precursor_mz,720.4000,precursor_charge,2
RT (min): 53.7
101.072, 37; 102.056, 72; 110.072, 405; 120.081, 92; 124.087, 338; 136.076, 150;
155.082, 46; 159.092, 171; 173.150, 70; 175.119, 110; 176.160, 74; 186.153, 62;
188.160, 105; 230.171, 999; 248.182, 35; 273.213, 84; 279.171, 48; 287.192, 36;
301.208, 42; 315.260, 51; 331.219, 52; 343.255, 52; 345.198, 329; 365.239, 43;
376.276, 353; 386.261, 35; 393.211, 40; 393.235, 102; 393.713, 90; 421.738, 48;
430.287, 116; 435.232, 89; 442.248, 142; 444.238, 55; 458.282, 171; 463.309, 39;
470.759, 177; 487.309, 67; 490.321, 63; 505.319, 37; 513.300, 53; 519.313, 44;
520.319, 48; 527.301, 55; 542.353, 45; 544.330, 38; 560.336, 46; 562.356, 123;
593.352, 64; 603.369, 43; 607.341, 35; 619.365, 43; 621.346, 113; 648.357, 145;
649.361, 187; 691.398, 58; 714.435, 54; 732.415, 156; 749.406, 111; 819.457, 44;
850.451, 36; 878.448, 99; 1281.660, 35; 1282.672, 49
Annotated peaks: y1 (376.276), y2 (562.356), y3 (691.398), y4 (819.457), b1 (345.198), b2 (458.282), b3 (621.346), b4 (749.406), b5 (878.448), a2 (430.287), a3 (593.352), a5 (850.451), imm. Q (101.072), imm. E (102.056), imm. Y (136.076), imm. W (159.092), intact tag (230.171)
Proposed peptide: [TMT6plex]-DLYQEWK[TMT6plex], 0.99
Calculated monoisotopic mass: 1438.7862 Da
Precursor error: -0.5 ppm
Bonds covered: 6 of 6
Observed mass: 1438.785 Da
Residues whose order the peaks leave open: none

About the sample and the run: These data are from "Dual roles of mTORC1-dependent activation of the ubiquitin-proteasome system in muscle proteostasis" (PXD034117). organism=Mus musculus. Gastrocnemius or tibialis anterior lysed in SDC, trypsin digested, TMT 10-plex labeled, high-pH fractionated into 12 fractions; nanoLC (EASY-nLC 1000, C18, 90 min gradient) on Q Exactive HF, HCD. The sample: material: skeletal muscle. The digestion used trypsin. Instrument: Q Exactive HF.